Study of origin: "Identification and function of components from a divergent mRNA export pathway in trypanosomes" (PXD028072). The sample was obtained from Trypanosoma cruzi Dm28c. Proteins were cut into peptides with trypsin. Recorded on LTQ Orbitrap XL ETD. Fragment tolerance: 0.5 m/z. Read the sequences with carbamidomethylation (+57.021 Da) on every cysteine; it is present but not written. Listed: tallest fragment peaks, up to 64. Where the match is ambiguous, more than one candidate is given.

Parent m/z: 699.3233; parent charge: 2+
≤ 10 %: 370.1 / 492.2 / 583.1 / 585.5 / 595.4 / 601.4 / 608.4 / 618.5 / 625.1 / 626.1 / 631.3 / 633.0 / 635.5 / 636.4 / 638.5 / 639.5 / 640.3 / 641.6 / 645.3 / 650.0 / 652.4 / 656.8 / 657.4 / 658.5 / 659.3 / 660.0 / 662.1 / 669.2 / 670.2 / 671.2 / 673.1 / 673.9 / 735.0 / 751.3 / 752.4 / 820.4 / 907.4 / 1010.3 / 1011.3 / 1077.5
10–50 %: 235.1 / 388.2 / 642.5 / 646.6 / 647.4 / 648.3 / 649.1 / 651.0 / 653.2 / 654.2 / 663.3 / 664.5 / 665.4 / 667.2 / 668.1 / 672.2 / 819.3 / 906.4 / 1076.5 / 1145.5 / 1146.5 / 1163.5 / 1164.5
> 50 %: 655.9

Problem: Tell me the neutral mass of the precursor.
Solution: 1396.632 Da, i.e. (m/z − 1.00728) × 2.

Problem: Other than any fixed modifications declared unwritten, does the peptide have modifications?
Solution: No reportable modification.

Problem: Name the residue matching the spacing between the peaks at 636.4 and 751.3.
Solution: The separation is 114.9, consistent with aspartate (D) at residue mass 115.0.

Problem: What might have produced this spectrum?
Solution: PHSGISGDGSDAAAR
Est. probability: 99%
Lower-ranked matches: none found

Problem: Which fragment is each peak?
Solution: 235.1 is b2, 370.1 is y4-H2O, 388.2 is y4, 492.2 is b5, 636.4 is b7, 647.4 is y7, 648.3 is y7 13C, 651.0 is y14^2, 751.3 is b8, 819.3 is y9, 820.4 is y9 13C, 906.4 is y10, 907.4 is y10 13C, 1010.3 is b11, 1076.5 is y12, 1077.5 is y12 13C, 1145.5 is y13-H2O, 1163.5 is y13, 1164.5 is y13 13C

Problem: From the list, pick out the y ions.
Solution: y4, y7, y9, y10, y12, y13 and y14.

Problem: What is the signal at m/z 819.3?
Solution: Peak at m/z 819.3, assigned y9: the last 9 residues (GDGSDAAAR), charge 1+.

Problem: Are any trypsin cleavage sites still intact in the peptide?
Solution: Count: 0.